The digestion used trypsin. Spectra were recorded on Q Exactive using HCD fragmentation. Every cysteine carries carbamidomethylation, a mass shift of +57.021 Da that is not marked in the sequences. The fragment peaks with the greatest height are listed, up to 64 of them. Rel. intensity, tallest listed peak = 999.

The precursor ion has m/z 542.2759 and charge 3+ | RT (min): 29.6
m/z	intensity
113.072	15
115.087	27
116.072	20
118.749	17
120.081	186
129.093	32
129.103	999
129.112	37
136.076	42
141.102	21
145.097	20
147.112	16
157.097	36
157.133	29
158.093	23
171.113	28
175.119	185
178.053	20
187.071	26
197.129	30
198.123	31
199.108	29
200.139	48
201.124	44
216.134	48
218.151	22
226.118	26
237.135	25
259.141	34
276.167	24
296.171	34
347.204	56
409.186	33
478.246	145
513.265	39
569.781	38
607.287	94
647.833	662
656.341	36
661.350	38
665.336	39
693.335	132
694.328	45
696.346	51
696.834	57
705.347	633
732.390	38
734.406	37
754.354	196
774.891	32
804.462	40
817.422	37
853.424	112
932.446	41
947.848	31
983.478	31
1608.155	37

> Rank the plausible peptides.
* SKDGVREVFEMATR 99%

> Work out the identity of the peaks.
175.12,y1
276.17,y2
347.20,y3
478.25,y4
607.29,y5
754.35,y6
853.42,y7
569.78,y9(2+)
647.83,y11(2+)
705.35,y12(2+)
513.27,y13(3+)
216.13,b2
158.09,y1-NH3
259.14,y2-NH3
696.35,y12-H2O(2+)
696.83,y12-NH3(2+)
198.12,b2-H2O
199.11,b2-NH3
129.10,GV-CO internal
157.10,GV internal
120.08,F immonium
129.11,R immonium